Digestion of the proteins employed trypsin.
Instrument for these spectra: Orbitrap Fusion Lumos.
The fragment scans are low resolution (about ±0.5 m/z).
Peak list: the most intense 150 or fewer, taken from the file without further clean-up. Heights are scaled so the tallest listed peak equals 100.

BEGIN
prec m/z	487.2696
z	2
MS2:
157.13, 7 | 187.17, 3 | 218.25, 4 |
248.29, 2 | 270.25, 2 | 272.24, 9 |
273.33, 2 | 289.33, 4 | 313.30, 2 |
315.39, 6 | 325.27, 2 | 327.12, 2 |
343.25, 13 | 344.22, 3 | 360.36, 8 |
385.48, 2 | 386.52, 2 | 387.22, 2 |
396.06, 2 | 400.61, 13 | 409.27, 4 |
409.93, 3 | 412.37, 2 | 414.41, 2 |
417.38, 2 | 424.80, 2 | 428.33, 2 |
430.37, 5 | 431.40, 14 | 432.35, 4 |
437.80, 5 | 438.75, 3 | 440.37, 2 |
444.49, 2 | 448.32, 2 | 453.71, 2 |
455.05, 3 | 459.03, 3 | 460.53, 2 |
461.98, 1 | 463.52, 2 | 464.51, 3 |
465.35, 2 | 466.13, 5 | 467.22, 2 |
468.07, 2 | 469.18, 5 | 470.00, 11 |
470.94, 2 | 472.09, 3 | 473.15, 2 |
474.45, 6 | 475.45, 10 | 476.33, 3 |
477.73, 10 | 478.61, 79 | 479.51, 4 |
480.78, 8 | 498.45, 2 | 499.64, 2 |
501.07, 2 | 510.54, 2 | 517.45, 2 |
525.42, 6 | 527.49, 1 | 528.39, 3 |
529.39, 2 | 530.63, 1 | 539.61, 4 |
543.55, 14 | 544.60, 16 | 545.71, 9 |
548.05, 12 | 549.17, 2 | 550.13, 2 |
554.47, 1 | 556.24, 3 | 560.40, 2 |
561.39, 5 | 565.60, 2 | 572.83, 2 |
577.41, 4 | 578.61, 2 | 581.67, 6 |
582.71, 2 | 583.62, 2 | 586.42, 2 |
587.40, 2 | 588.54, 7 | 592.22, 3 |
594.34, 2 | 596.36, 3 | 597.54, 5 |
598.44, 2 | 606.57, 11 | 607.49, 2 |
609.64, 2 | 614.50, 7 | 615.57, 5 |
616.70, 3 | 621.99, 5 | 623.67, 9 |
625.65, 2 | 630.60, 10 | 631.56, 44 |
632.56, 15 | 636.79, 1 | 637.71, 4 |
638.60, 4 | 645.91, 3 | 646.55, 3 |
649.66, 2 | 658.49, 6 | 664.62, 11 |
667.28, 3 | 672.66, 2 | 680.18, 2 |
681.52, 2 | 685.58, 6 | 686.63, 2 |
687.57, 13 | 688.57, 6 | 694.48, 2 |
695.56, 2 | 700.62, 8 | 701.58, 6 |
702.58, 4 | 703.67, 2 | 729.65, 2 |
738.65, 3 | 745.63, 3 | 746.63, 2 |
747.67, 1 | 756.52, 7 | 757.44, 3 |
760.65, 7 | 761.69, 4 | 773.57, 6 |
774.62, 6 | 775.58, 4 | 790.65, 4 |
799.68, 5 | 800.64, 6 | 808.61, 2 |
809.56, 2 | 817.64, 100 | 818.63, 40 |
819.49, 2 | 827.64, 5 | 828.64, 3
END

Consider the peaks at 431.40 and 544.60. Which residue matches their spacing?
Spacing 113.20 -> leucine or isoleucine (L/I), residue mass 113.08.

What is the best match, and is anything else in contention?
GVGESIAAAAK - high

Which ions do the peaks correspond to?
218.25 = y(2); 289.33 = y(3); 325.27 = b(4)-18; 343.25 = b(4); 360.36 = y(4); 400.61 = y(9)-18^2; 412.37 = b(5)-18; 430.37 = b(5); 431.40 = y(5); 432.35 = y(5) M+1; 478.61 = p-18^2; 525.42 = b(6)-18; 543.55 = b(6); 544.60 = y(6); 631.56 = y(7); 632.56 = y(7) M+1; 685.58 = b(8); 686.63 = b(8) M+1; 756.52 = b(9); 757.44 = b(9) M+1; 760.65 = y(8); 809.56 = b(10)-18; 817.64 = y(9); 818.63 = y(9) M+1; 827.64 = b(10); 828.64 = b(10) M+1

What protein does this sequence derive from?
Cytosol aminopeptidase domain-containing protein (SELMODRAFT_140664, D8QS91), residues 131 to 141 (shared; other genes: 1).